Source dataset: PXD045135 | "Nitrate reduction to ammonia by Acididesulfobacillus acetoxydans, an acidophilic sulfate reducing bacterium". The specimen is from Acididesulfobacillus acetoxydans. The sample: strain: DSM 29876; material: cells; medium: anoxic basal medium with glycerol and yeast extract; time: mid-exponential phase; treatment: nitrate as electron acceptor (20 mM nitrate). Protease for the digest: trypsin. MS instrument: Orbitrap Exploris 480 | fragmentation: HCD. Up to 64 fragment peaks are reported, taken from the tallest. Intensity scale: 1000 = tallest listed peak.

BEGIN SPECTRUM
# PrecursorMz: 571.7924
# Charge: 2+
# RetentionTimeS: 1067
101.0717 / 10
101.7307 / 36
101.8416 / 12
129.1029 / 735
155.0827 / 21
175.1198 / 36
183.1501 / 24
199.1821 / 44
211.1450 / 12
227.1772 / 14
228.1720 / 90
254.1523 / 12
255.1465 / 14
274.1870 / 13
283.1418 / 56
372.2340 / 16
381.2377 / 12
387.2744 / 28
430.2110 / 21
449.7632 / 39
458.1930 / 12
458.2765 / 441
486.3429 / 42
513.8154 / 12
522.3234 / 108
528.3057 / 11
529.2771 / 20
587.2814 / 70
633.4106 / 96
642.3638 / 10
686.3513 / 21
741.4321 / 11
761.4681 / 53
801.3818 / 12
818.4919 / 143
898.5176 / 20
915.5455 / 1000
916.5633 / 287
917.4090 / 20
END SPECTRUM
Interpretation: LLDDVPDEAR
Reliability: fairly confident
Chemical formula: C48H79N13O19; Bonds covered: 5 of 9; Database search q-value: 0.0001; From protein: dITP/XTP pyrophosphatase (DEACI_0113, A0A8S0XUJ2); Protein's organism: Acididesulfobacillus acetoxydans; Precursor neutral mass: 1141.570 Da; Order taken from the database: P6-A9
Annotation: y(1) at 175.12 | a(2) at 199.18 | b(2) at 227.18 | y(5) at 587.28 | y(6) at 686.35 | y(7) at 801.38
Likely co-fragmented peptide: VKPGQFVIVR [z=2] - b(2) at 228.17 | y(2) at 274.19 | y(3) at 387.27 | y(4) at 486.34 | y(5) at 633.41 | y(6) at 761.47 | y(7) at 818.49 | y(8) at 915.55